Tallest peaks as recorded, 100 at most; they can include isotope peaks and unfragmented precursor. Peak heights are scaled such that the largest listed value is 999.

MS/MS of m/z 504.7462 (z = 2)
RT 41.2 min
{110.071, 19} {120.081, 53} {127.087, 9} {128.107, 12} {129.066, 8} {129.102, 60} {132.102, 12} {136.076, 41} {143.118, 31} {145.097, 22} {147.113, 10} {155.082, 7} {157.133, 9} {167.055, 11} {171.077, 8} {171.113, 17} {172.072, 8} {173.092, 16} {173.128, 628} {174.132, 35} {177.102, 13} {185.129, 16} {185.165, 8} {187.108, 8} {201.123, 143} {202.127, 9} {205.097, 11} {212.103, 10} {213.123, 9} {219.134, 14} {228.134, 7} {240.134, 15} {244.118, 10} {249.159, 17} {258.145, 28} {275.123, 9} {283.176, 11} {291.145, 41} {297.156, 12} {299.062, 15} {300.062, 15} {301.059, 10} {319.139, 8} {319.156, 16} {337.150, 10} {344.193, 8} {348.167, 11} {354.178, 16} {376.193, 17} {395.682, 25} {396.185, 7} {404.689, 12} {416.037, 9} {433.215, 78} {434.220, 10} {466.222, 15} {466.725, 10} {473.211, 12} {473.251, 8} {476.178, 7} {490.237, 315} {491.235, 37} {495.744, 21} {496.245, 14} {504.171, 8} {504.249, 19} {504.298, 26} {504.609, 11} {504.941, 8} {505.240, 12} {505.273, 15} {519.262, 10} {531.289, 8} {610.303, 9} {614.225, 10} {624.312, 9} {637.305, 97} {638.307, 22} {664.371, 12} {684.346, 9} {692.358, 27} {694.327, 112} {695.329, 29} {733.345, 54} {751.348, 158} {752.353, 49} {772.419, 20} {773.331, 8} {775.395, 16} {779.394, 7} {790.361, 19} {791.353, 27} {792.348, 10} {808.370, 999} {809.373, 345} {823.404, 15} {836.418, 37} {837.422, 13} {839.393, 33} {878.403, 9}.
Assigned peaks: 376.193 y4, 433.215 y5 +G, 490.237 y6 +G, 637.305 y7 +F, 319.156 y7++, 694.327 y8 +G, 751.348 y9 +G, 808.370 y10 +G, 404.689 y10++, 201.123 b2 +SL, 258.145 b3 +G, 473.211 y6-NH3, 790.361 y10-H2O, 395.682 y10-H2O++, 240.134 b3-H2O, 297.156 b4-H2O, 354.178 b5-H2O, 173.128 a2, 495.744 precursor-H2O++, 143.118 int(LG-CO), 171.113 int(LG), 172.072 int(GGG), 177.102 int(GF-CO), 205.097 int(GF), 228.134 int(LGG), 319.139 int(GGGF), 120.081 immonium F, 174.132 a2 13C, 202.127 b2 13C, 396.185 y10-H2O++ 13C, 434.220 y5 13C, 496.245 precursor-H2O++ 13C, 638.307 y7 13C, 695.329 y8 13C, 752.353 y9 13C, 809.373 y10 13C
Suggested sequence: SLGGGFGGGSRG
Confidence: secure
Modified residues: none
Chemical formula: C41H65N15O15
From protein: Keratin, type I cytoskeletal 9 (KRT9, P35527)
Location: 85-96
Observed mass: 1007.478 Da
Order not fixed by the main ion series: S1-L2, G9-G12

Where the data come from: Sample source (organism): Homo sapiens. Recorded for this sample: extract: HLA-I bound peptides (immunoprecipitation). Protease treatment was omitted before the peptides were measured. Spectra were recorded on Orbitrap Fusion Lumos using HCD fragmentation.